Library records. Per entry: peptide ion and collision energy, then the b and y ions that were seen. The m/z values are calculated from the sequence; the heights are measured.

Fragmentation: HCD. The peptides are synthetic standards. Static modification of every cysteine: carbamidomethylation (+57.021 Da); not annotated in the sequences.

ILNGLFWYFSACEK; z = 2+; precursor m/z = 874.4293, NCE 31
227.18 Th / 34 = b2
276.16 Th / 4 = y2
341.22 Th / 5 = b3
398.24 Th / 27 = b4
436.19 Th / 34 = y3
507.22 Th / 30 = y4
511.32 Th / 4 = b5
594.26 Th / 48 = y5
741.32 Th / 63 = y6
904.39 Th / 82 = y7
1090.47 Th / 93 = y8
1237.53 Th / 100 = y9
1350.62 Th / 5 = y10
1407.64 Th / 17 = y11
1521.68 Th / 13 = y12

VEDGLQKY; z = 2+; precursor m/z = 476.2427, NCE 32
182.08 Th / 28 = y1
229.12 Th / 82 = b2
310.18 Th / 100 = y2
344.15 Th / 10 = b3
401.17 Th / 7 = b4
438.23 Th / 25 = y3
514.25 Th / 4 = b5
551.32 Th / 6 = y4
608.34 Th / 32 = y5
642.31 Th / 1 = b6
723.37 Th / 71 = y6
852.41 Th / 44 = y7

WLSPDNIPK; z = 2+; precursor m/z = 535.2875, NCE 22
244.17 Th / 10 = y2
300.17 Th / 43 = b2
385.71 Th / 3 = y7^2
387.20 Th / 13 = b3
471.29 Th / 2 = y4
586.32 Th / 1 = y5
683.37 Th / 24 = y6
770.40 Th / 100 = y7
826.41 Th / 3 = b7
883.49 Th / 11 = y8

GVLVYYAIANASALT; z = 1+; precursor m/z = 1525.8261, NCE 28
369.25 Th / 7 = b4
532.31 Th / 13 = b5
695.38 Th / 19 = b6
760.42 Th / 4 = y8
766.41 Th / 75 = b7
879.50 Th / 62 = b8
950.53 Th / 48 = b9
1064.58 Th / 24 = b10
1135.61 Th / 100 = b11
1222.65 Th / 17 = b12
1293.68 Th / 16 = b13
1406.77 Th / 14 = b14